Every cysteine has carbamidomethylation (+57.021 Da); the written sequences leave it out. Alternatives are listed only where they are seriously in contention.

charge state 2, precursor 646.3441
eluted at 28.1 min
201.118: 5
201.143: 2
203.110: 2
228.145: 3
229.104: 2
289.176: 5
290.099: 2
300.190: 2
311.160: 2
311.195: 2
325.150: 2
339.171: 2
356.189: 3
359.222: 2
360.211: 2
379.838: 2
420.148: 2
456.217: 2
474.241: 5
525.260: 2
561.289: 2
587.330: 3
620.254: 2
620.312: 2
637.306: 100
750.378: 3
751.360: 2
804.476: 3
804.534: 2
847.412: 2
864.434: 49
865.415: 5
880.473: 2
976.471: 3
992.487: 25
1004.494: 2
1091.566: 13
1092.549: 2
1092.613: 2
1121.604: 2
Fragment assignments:
474.241	y5
637.306	y6
750.378	y7
864.434	y8
992.487	y9
1091.566	y10
201.118	b2
300.190	b3
847.412	y8-NH3
525.260	b5-NH3
356.189	int QNI
Proposed peptides:
1. TVVQNIYGQGGR	99%
PTMs: none; Elemental formula: C55H90N18O18; Precursor error: +4.3 ppm; Explained intensity: 76%; Measured neutral mass: 1290.674 Da; Order taken from the database: T1-V2, G8-R12

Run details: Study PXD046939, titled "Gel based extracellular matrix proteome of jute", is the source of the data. The origin of the sample is Corchorus olitorius. Conditions of this sample: strain: O-4; material: seedling. The digesting enzyme was trypsin. Instrument | TripleTOF 6600.